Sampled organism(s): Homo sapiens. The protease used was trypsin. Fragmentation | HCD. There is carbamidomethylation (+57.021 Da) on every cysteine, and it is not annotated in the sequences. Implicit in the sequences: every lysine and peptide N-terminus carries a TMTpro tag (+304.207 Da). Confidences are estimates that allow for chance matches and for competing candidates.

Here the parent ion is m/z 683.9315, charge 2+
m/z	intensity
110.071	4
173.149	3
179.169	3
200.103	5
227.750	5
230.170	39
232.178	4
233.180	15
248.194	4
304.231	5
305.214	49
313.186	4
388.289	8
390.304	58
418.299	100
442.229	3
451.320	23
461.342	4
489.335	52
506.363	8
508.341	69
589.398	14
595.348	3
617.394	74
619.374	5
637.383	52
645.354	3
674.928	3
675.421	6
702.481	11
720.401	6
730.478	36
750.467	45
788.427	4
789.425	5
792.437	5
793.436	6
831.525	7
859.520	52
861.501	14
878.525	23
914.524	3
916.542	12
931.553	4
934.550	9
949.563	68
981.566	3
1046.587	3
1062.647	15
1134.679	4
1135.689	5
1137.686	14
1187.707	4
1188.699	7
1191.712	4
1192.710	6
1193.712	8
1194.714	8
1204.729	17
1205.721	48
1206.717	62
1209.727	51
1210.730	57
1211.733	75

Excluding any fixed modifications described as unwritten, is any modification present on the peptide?
No, none to report.

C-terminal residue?
Lysine (K).

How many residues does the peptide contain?
Length: 7 residues.

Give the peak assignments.
451.320  y_1 +K
508.341  y_2 +G
637.383  y_3 +E
750.467  y_4 +L
878.525  y_5 +Q
949.563  y_6 +A
418.299  b_1 +I
489.335  b_2 +A
617.394  b_3 +Q
730.478  b_4 +L
859.520  b_5 +E
916.542  b_6 +G
619.374  y_3-18
861.501  y_5-17
931.553  y_6-18
390.304  a_1
461.342  a_2
589.398  a_3
702.481  a_4
831.525  a_5
674.928  p-18^2
675.421  p-17^2
200.103  int AQ
313.186  int AQL
442.229  int AQLE
305.214  intact tag

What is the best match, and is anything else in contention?
1. IAQLEGK (0.99)

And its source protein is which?
Hyaluronan mediated motility receptor (HMMR, O75330), residues 209 to 215.

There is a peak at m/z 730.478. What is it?
The m/z 730.478 peak is b_4, meaning the first 4 residues (IAQL), charge 1+.